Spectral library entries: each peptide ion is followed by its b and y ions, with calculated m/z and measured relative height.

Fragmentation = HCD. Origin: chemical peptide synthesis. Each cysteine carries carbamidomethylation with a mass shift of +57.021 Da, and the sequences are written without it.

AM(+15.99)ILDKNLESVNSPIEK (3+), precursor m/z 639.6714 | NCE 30
147.113(34) "y1"
219.080(96) "b2"
276.155(16) "y2"
332.164(42) "b3"
401.710(8) "b7 2+"
486.292(52) "y4"
501.759(5) "y9 2+"
522.773(9) "b9 2+"
560.275(9) "b5"
573.324(40) "y5"
679.370(21) "y12 2+"
687.367(84) "y6"
688.370(39) "b6"
736.883(29) "y13 2+"
786.436(32) "y7"
793.425(39) "y14 2+"
802.413(43) "b7"
849.967(77) "y15 2+"
873.468(100) "y8"
915.497(20) "b8"
1002.510(32) "y9"
1115.594(14) "y10"
1229.637(12) "y11"

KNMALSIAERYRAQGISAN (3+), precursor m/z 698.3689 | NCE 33
133.061(35) "y1"
204.098(7) "y2"
243.145(10) "b2"
291.130(4) "y3"
374.186(6) "b3"
445.223(4) "b4"
558.307(2) "b5"
568.302(9) "y10 2+"
589.294(2) "y6"
645.339(2) "b6"
660.331(4) "y7"
717.388(2) "b12 2+"
724.884(4) "y13 2+"
768.400(21) "y14 2+"
816.432(14) "y8"
816.936(13) "b14 2+"
824.942(27) "y15 2+"
845.446(3) "b15 2+"
860.460(47) "y16 2+"
925.981(62) "y17 2+"
945.504(5) "b17 2+"
958.503(3) "b9"
979.496(5) "y9"
983.002(100) "y18 2+"

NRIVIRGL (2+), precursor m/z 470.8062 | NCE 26
132.102(31) "y1"
189.123(30) "y2"
271.151(37) "b2"
345.224(10) "y3"
376.748(95) "b6 2+"
384.235(6) "b3"
405.259(24) "b7 2+"
413.785(9) "y7 2+"
458.309(24) "y4"
483.304(36) "b4"
557.377(51) "y5"
596.388(38) "b5"
670.461(100) "y6"